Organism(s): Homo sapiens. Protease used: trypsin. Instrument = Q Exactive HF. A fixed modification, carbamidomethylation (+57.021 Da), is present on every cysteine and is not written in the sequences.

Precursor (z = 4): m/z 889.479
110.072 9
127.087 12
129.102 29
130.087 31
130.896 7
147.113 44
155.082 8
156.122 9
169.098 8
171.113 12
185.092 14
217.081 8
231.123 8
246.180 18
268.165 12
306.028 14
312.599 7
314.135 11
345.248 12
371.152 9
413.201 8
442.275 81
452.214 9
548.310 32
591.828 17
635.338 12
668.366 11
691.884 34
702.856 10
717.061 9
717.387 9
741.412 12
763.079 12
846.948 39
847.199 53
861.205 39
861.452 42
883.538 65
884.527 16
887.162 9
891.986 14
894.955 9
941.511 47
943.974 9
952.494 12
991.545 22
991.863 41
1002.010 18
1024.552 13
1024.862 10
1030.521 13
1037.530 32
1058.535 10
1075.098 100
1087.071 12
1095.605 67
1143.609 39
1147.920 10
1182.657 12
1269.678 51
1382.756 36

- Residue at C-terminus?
  K, that is, lysine.

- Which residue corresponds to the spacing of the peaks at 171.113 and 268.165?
  Subtraction gives 97.052, which matches the residue mass of proline (P) (97.053).

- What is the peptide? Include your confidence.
  IGPSEVENALMKHPAVVETAVISSPDPVRGEVVK (99%)

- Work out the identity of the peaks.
  110.072 H immonium | 127.087 internal-GP-CO | 129.102 y1-H2O | 130.087 y1-NH3 | 147.113 y1 | 155.082 internal-GP | 169.098 internal-PA | 171.113 b2 | 185.092 internal-PS | 217.081 internal-SE | 246.180 y2 | 268.165 b3 | 314.135 internal-PSE | 345.248 y3 | 371.152 internal-GPSE | 413.201 internal-PSEV | 442.275 y8^2 | 548.310 y10^2 | 591.828 y11^2 | 635.338 b12^2 | 691.884 y13^2 | 717.061 y21^3 | 741.412 y14^2 | 846.948 y32^4 | 847.199 y32^4+i | 861.205 y33^4 | 861.452 y33^4+i | 883.538 y8 | 891.986 y17^2 | 941.511 y18^2 | 991.545 y28^3 | 1002.010 b19^2 | 1024.552 y29^3 | 1037.530 b20^2 | 1075.098 y21^2 | 1087.071 b21^2 | 1095.605 y10 | 1143.609 b22^2 | 1147.920 y33^3 | 1182.657 y11 | 1269.678 y12 | 1382.756 y13